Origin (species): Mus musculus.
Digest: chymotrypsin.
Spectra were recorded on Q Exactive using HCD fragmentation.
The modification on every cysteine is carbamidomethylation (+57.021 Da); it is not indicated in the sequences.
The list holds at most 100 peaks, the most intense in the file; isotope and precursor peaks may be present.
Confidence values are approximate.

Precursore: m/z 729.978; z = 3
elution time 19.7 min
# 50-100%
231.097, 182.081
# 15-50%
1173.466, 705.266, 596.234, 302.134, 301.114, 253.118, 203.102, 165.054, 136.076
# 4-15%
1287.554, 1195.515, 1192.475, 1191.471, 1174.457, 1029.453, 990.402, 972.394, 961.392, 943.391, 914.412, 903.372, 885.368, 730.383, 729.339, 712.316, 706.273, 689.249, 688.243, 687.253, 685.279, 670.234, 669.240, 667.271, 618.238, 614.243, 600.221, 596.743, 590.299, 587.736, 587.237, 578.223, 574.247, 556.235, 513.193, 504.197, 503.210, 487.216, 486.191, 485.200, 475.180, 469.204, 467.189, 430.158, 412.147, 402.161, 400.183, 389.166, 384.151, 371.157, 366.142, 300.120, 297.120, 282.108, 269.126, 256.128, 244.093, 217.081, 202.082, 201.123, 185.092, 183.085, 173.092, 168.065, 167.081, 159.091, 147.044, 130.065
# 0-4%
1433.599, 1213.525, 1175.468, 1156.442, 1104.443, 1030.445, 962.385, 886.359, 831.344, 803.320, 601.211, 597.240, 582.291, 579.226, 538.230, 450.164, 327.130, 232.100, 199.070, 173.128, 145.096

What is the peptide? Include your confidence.
TEASDNSPTSNSLEGGADTTAY - firm

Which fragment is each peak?
136.076 -> imm(Y) | 145.096 -> int. TA-CO | 167.081 -> int. SP-H2O | 173.092 -> int. TA | 173.128 -> int. SL-CO | 182.081 -> y1 | 183.085 -> y1+i | 185.092 -> int. SP | 199.070 -> int. DT-H2O | 201.123 -> int. SL | 202.082 -> int. NS | 203.102 -> a2 | 217.081 -> int. DT | 231.097 -> b2 | 232.100 -> b2+i | 244.093 -> int. EGG | 253.118 -> y2 | 301.114 -> int. GGAD | 302.134 -> b3 | 371.157 -> b4-H2O | 389.166 -> b4 | 400.183 -> int. NSPT | 487.216 -> int. PTSNS | 504.197 -> b5 | 600.221 -> b6-H2O | 601.211 -> b6-NH3 | 618.238 -> b6 | 687.253 -> b7-H2O | 688.243 -> b7-NH3 | 689.249 -> b7-NH3+i | 705.266 -> b7 | 706.273 -> b7+i | 885.368 -> b9-H2O | 903.372 -> b9 | 972.394 -> b10-H2O | 990.402 -> b10 | 1104.443 -> b11 | 1173.466 -> b12-H2O | 1191.471 -> b12 | 1192.475 -> b12+i | 1433.599 -> b14